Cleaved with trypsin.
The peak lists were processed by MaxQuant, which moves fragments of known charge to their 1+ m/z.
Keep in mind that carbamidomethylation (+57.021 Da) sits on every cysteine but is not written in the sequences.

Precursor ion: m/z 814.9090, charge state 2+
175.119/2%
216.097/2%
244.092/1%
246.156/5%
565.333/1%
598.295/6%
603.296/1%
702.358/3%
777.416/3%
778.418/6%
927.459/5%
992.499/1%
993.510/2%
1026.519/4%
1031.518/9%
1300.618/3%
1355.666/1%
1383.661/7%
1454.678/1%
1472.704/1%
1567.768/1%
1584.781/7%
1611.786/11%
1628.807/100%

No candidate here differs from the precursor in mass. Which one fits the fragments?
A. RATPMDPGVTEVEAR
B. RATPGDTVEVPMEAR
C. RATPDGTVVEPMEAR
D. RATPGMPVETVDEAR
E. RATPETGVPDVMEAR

B

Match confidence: 0.99
Fragment annotation:
mz,ion
175.119,y1
246.156,y2
598.295,b6
603.296,y5
702.358,y6
927.459,b9
1026.519,b10
1031.518,y9
1300.618,y12
1355.666,a13
1383.661,b13
1454.678,b14
1472.704,y14
1628.807,prec